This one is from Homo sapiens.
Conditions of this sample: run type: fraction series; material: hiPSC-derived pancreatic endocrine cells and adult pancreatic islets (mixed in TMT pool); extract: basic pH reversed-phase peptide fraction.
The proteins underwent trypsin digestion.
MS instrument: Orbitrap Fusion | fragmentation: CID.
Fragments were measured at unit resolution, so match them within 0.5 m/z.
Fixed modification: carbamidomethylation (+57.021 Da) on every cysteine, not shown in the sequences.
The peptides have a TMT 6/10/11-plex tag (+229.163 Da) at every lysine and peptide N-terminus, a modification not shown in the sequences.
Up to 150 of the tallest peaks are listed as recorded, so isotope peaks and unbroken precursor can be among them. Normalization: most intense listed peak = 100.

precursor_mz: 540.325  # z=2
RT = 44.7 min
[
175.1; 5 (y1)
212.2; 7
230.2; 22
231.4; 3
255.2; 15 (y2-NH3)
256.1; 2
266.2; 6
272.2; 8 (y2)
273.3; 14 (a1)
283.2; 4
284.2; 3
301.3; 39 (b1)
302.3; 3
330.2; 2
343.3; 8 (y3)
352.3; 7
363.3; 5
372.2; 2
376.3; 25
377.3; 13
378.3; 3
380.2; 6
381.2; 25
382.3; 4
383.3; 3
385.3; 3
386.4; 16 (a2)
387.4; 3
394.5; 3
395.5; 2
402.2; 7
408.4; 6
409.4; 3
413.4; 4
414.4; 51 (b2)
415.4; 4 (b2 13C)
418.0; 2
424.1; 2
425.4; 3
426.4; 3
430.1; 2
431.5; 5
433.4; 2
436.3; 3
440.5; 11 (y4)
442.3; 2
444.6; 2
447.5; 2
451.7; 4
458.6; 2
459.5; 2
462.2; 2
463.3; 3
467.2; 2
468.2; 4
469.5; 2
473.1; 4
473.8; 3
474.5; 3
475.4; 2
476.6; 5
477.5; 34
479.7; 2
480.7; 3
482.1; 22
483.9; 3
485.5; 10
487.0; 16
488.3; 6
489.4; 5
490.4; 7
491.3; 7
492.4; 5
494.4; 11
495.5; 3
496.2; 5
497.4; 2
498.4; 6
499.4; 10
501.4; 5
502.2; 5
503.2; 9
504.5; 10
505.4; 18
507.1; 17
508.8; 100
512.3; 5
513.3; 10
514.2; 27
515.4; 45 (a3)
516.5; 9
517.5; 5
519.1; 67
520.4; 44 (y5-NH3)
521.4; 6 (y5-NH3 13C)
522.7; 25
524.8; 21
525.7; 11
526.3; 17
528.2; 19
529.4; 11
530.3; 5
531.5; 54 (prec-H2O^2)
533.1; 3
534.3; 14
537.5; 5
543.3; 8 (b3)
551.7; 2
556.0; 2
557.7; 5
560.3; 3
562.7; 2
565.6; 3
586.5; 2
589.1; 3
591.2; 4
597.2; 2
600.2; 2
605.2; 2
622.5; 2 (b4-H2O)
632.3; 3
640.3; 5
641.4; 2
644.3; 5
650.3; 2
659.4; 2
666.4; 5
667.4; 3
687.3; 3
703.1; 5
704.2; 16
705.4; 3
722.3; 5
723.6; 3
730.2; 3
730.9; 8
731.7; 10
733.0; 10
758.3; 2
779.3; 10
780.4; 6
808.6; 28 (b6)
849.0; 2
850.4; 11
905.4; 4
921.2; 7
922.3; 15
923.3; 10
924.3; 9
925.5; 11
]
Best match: ALEPPAPR
How sure: 0.99
Modified residues: only the fixed ones | Explained intensity: 26% | Bond coverage: 7 of 7 | Protein's organism: Homo sapiens | Observed mass: 1078.635 Da | Residues whose order the peaks leave open: none